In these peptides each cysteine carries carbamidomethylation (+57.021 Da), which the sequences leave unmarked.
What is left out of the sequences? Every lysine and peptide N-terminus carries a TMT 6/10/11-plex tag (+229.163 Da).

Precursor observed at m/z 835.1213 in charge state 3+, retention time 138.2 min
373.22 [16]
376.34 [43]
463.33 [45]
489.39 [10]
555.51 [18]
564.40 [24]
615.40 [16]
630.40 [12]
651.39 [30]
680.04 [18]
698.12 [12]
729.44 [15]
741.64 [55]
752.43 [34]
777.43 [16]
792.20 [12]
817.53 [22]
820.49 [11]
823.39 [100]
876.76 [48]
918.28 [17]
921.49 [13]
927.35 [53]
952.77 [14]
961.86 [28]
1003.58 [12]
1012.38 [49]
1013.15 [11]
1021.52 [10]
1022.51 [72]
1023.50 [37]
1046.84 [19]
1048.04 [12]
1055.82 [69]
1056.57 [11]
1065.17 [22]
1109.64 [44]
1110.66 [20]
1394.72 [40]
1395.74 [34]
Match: SVDVFGSTPFQPFLTSTSK
Conf.: confident, 99%
Chemical formula: C110[13C]8H181N23[15N]2O34
Error: +0.4 ppm
Bonds covered: 10 of 18
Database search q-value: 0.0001
Protein match: BMP-2-inducible protein kinase (BMP2K, Q9NSY1)
Location: 928-946
Measured neutral mass: 2502.342 Da
Marked peaks: 376.34: y1 | 463.33: y2 | 564.40: y3 | 651.39: y4 | 752.43: y5 | 1109.64: y8 | 555.51: y8²⁺ | 741.64: y11²⁺ | 792.20: y12²⁺ | 630.40: b4 | 777.43: b5 | 921.49: b7 | 1022.51: b8 | 1394.72: b11 | 698.12: b11²⁺ | 876.76: b14²⁺ | 927.35: b15²⁺ | 1021.52: b17²⁺ | 1055.82: b18-H2O²⁺ | 1023.50: b8 M+1 | 1110.66: y8 M+1 | 1395.74: b11 M+1

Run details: Organism of origin: Homo sapiens. The sample: fraction: 5. Peptides were generated by digestion with trypsin. Acquired on Orbitrap Fusion Lumos with CID. Fragment m/z values are accurate only to about 0.5.